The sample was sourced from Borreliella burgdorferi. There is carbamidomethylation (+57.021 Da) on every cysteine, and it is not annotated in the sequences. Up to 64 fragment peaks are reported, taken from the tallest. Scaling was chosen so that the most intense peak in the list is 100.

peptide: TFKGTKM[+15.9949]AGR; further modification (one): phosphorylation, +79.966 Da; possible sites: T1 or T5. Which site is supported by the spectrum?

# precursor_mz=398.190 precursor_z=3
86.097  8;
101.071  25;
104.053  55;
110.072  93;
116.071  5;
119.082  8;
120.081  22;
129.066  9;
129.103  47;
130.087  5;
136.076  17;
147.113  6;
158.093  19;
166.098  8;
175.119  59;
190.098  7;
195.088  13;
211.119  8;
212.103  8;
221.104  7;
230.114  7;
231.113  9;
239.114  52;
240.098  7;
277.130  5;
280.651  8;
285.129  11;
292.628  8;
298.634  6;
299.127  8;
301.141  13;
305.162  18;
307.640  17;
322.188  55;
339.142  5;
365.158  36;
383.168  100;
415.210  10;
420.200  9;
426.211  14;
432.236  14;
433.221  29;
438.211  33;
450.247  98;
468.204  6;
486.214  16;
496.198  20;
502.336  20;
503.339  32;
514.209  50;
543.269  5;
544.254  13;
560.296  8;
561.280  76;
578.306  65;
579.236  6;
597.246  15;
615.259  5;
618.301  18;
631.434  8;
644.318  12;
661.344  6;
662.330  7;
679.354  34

Take b4 at 514.209 and y6 at 679.354: this evidence fits T1 and not T5. The site is T1, that is, T[+79.9663]FKGTKM[+15.9949]AGR.

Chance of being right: 98%
What each peak is: 104.053 = M immonium, 120.081 = F immonium, 158.093 = y1-NH3, 175.119 = y1, 231.113 = b2-H3PO4, 299.127 = b5-H2O^2+, 432.236 = b8-H3PO4^2+, 486.214 = a4, 496.198 = b4-H2O, 514.209 = b4, 561.280 = y5-NH3, 578.306 = y5, 597.246 = b5-H2O, 615.259 = b5, 661.344 = y6-H2O, 662.330 = y6-NH3, 679.354 = y6